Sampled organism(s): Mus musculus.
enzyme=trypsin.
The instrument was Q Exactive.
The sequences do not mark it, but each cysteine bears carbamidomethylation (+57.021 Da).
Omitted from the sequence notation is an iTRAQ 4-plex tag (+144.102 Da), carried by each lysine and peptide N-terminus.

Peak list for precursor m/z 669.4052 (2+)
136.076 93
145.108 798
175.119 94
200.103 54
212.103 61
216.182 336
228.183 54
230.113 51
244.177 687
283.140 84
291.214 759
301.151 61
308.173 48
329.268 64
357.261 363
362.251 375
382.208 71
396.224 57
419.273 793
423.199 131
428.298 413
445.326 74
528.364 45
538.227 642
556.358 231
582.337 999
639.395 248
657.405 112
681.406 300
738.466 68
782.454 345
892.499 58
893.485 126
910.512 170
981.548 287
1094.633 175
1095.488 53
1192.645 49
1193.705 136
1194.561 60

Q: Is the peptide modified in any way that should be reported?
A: No, there is none to report.

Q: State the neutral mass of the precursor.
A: The m/z less the proton mass (1.00728), all multiplied by 2, is 1336.796 Da.

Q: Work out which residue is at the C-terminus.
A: K, that is, lysine.

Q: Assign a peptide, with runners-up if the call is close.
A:
1) VIAQTVYGAK [99%]

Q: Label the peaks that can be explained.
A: 136.076 -> Y immonium, 145.108 -> intact tag, 200.103 -> AQ internal, 212.103 -> QT-H2O internal, 216.182 -> a1, 230.113 -> QT internal, 244.177 -> b1, 283.140 -> AQT-H2O internal, 291.214 -> y1, 301.151 -> AQT internal, 329.268 -> a2, 357.261 -> b2, 362.251 -> y2, 419.273 -> y3, 428.298 -> b3, 528.364 -> a4, 556.358 -> b4, 582.337 -> y4, 639.395 -> b5-H2O, 657.405 -> b5, 681.406 -> y5, 738.466 -> b6-H2O, 782.454 -> y6, 892.499 -> y7-H2O, 893.485 -> y7-NH3, 910.512 -> y7, 981.548 -> y8, 1094.633 -> y9